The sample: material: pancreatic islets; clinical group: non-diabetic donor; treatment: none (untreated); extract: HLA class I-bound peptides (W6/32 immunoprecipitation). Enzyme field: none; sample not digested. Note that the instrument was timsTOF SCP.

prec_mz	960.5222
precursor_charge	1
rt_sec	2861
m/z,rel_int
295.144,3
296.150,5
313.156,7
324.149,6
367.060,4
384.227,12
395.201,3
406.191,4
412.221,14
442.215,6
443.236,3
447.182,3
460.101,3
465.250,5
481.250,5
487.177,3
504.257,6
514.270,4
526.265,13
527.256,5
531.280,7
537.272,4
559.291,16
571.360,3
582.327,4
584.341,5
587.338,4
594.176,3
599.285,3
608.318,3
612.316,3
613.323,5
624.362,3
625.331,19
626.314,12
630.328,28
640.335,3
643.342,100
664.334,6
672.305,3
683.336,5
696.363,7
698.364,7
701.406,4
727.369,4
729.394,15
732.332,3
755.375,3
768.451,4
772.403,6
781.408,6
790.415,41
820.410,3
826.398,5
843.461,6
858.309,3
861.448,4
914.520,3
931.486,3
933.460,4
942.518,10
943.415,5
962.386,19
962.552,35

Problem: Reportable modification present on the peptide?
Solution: No, there is none to report.

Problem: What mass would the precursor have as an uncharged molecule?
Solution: From (m/z − 1.00728) × 1 we get 959.515 Da.

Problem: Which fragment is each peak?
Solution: y6 = 643.342, y7 = 790.415, b6 = 630.328, b7 = 729.394, b8 = 843.461, y6-H2O = 625.331, y6-NH3 = 626.314, y7-H2O = 772.403, b6-H2O = 612.316, b8-NH3 = 826.398, a7 = 701.406, precursor-H2O = 942.518, internal-PSQ-H2O = 295.144, internal-PSQ = 313.156, internal-PSQV = 412.221, internal-PSQVN = 526.265

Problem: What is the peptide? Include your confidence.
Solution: AVFPSQVNV, probability 0.99

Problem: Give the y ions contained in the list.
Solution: y6 and y7.

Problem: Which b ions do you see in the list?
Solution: b6, b7 and b8.

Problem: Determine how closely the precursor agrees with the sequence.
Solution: With a calculated m/z of 960.5149, the error comes to +7.6 ppm.

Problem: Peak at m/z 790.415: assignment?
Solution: The peak at m/z 790.415 is assigned to y7, which represents the last 7 residues (FPSQVNV), charge 1+.